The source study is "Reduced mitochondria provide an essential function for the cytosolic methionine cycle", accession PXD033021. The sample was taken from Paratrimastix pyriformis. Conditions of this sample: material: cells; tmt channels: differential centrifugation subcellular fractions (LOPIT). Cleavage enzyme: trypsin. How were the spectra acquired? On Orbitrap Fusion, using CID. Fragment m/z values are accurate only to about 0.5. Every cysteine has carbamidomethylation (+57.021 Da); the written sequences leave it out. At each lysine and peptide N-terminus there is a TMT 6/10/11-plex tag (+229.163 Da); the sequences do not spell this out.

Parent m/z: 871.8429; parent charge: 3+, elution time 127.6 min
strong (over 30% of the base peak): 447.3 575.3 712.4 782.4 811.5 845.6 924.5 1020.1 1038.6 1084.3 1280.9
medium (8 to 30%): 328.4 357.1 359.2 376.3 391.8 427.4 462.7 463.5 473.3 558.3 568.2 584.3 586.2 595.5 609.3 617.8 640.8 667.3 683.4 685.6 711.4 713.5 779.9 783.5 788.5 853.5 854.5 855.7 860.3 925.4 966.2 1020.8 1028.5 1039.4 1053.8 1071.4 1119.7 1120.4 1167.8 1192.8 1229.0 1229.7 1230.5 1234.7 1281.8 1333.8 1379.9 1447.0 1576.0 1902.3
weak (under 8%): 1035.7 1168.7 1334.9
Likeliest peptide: ENPIVAANPVVINELVHQAK
P(correct): 0.99
Also possible: none found
Modified residues: only the fixed ones
Molecular formula: C112[13C]8H199N29[15N]2O33
Bond coverage: 15 of 19
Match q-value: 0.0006
From protein: phosphoglycerate mutase (2,3-diphosphoglycerate-independent) (iPGM, A0SNX3)
Residues: 37-56
Species: Paratrimastix pyriformis
Order taken from the database: P3-I4, A7-N8, P9-V10, E14-L15
Marked peaks:
359.2,b1
376.3,y1
391.8,b5++
427.4,b6++
447.3,y2
462.7,y6++ or b7++
473.3,b2
575.3,y3
584.3,y8++
617.8,b10++
667.3,b11++
683.4,b4
712.4,y4
713.5,y4 13C
782.4,b5
783.5,b5 13C
788.5,y12++
811.5,y5
845.6,b14++ or y13++
853.5,b6
854.5,b6 13C
924.5,b7 or y6
966.2,y16++
1020.1,b17++
1035.7,y7-H2O
1038.6,b8
1039.4,b8 13C
1053.8,y7
1071.4,y18++
1084.3,b18++
1167.8,y8
1168.7,y8 13C
1234.7,b10
1280.9,y9
1281.8,y9 13C
1333.8,b11
1334.9,b11 13C
1379.9,y10
1447.0,b12
1576.0,y12